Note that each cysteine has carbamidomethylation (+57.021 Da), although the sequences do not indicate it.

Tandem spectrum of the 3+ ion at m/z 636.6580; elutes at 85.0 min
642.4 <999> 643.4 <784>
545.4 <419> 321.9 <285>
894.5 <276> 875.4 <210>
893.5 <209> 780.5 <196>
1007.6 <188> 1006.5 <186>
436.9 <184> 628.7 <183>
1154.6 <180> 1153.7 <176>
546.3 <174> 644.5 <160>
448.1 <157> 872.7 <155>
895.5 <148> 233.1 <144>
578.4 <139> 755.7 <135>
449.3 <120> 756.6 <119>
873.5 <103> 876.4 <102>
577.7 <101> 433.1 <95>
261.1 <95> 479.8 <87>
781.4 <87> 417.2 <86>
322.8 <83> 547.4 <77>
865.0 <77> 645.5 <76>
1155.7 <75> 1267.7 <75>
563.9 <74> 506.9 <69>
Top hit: DPLHDDSLLM[Oxidation]IPPPGFK, 99%
PTMs: oxidation on M10
Elemental formula: C87H134N20O26S
Theoretical neutral mass: 1906.9499 Da
Error: +1.2 ppm
Matched intensity: 51%
Cleavages seen: 8 of 16
Organism: Toxoplasma gondii
Observed mass: 1906.952 Da
What each peak is:
y6++ 321.9
y4+ 448.1
y5+ 545.4
y5+ isotope 546.3
b10++ 577.7
b5+ 578.4
y6+ 642.4
y7+ 755.7
b7+ 780.5
b7+ isotope 781.4
b16-H2O++ 872.7
b8-H2O+ 875.4
b8-H2O+ isotope 876.4
b8+ 893.5
b9+ 1006.5
b10+ 1153.7

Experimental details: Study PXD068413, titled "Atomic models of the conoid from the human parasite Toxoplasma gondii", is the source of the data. Organism: Toxoplasma gondii. The digesting enzyme was trypsin. Tandem mass spectra were obtained on Orbitrap Eclipse. Fragments were measured at unit resolution, so match them within 0.5 m/z.